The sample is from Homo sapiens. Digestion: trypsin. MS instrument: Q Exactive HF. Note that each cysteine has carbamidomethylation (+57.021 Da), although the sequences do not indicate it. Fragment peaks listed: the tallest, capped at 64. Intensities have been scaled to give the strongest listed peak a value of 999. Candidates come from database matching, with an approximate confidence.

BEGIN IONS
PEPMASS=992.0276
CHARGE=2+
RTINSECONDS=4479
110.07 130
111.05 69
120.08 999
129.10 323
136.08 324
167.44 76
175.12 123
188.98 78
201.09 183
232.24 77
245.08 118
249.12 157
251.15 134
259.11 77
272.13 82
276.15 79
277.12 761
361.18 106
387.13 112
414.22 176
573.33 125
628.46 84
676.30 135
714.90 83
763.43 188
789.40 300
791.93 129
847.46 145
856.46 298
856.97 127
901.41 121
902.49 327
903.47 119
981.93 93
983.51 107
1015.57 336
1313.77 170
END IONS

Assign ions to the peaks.
y1 +R = 175.12; y3 +GE = 361.18; y5 +VI = 573.33; y7 +SE = 789.40; y8 +I = 902.49; y9 +L = 1015.57; y12 +GLK = 1313.77; y13(2+) +N[+0.9840] = 714.90; y14(2+) +P = 763.43; y15(2+) +G = 791.93; y16(2+) +E = 856.46; b3 +GVD = 272.13; y16-H2O(2+) = 847.46; a2 = 129.10; parent-NH3(2+) = 983.51; internal DE = 245.08

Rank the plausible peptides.
GVDEGPN[+0.9840]GLKLISEVIGER
Estimated probability: 99%

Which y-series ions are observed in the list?
y1, y3, y5, y7, y8, y9, y12, y13, y14, y15 and y16.

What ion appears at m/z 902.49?
The identity of the m/z 902.49 peak is y8: the last 8 residues (ISEVIGER), charge 1+.

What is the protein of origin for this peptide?
Glycerol-3-phosphate dehydrogenase [NAD(+)], cytoplasmic (GPD1, P21695), residues 121 to 139.

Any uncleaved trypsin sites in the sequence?
After K10; 1 in total.